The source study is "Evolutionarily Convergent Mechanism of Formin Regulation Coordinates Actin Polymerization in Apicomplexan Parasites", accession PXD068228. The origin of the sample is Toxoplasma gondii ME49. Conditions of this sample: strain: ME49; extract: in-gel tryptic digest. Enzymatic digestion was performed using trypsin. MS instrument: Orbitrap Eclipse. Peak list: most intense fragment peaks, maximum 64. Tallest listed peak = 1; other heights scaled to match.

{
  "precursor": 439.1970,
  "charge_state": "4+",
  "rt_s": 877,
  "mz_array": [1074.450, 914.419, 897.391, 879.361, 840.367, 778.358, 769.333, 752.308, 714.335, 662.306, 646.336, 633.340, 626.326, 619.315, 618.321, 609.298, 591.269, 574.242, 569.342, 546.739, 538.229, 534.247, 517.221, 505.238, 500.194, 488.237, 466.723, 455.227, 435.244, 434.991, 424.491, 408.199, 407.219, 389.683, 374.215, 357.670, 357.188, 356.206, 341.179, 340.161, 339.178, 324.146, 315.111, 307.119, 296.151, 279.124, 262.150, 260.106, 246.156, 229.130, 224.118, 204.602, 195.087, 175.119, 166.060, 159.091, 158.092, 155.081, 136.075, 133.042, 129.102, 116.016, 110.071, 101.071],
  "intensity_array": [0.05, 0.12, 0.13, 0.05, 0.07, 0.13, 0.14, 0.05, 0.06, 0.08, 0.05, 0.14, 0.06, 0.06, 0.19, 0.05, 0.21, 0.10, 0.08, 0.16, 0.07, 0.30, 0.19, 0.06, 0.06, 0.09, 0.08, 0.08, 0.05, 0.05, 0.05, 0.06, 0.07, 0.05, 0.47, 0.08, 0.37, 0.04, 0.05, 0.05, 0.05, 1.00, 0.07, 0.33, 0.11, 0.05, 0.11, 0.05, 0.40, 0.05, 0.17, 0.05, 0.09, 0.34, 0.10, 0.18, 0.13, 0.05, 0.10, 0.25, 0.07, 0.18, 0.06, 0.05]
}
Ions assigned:
- immonium Q, 101.07
- immonium H, 110.07
- immonium C(cam), 133.04
- int(PG), 155.08
- y1-NH3, 158.09
- immonium W, 159.09
- y1, 175.12
- y2-NH3, 229.13
- y2, 246.16
- a2, 296.15
- int(PGC(cam)), 315.11
- b2, 324.15
- y3-H2O, 356.21
- y3-NH3, 357.19
- y3, 374.22
- b6^2+, 389.68
- int(PDKN), 455.23
- b8^2+, 466.72
- y4-NH3, 517.22
- y4, 534.25
- b9-NH3^2+, 538.23
- b9^2+, 546.74
- y5-NH3, 574.24
- y5, 591.27
- int(PDKNPG), 609.30
- y6, 662.31
- b6, 778.36
- y8, 879.36
- b8-H2O, 914.42
- b9-H2O, 1074.45
Putative peptide: WHPDKNPGC(cam)AGC(cam)QAR (confidence 0.99)
Modifications: carbamidomethylation on C9 and carbamidomethylation on C12 | Calculated monoisotopic mass: 1752.7573 Da | Mass error: +0.9 ppm | Explained intensity: 63% | Protein's organism: Toxoplasma gondii | Precursor neutral mass: 1752.759 Da | Residues whose order the peaks leave open: W1-H2, P3-N6